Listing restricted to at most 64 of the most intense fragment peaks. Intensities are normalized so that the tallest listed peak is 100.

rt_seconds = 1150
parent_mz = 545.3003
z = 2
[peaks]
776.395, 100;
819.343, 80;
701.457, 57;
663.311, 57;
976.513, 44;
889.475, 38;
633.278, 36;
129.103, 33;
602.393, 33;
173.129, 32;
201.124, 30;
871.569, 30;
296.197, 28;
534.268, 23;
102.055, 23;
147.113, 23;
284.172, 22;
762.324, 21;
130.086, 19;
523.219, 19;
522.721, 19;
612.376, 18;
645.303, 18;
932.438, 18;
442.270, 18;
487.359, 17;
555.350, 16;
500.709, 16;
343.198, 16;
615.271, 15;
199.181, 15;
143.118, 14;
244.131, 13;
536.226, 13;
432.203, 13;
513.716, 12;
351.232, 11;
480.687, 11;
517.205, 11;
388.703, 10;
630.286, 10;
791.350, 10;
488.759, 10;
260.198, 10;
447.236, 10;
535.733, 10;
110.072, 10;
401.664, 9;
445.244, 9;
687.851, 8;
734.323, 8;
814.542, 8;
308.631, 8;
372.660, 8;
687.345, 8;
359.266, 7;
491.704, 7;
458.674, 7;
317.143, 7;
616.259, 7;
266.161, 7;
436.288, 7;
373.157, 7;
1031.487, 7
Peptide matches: {"LSIIESYHK": "99%"}
Mods: none; Chemical formula: C50H80N12O15; Matched intensity: 45%; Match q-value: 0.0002; Protein: Phosphoenolpyruvate synthase (ppsA, Q6LY97); Protein's organism: Methanococcus maripaludis; Neutral mass: 1088.586 Da
Interpreted peaks: 102.055 (imm(E)); 110.072 (imm(H)); 129.103 (y1-H2O); 130.086 (y1-NH3); 147.113 (y1); 173.129 (a2); 201.124 (b2); 266.161 (y2-H2O); 284.172 (y2); 296.197 (b3-H2O); 388.703 (y6++); 445.244 (y7++); 447.236 (y3); 488.759 (y8++); 517.205 (internal ESYH); 534.268 (y4); 645.303 (y5-H2O); 663.311 (y5); 776.395 (y6); 889.475 (y7); 976.513 (y8)

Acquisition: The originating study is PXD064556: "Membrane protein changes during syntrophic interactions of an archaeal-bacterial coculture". The study's record names Nitratidesulfovibrio vulgaris str. Hildenborough and Methanococcus maripaludis S2. Sample details: treatment: monoculture; material: whole cells; medium: CCMA medium, anaerobic, 37 °C; time: stationary phase. Digested with trypsin. MS2 spectra: HCD, acquired on Orbitrap Exploris 480.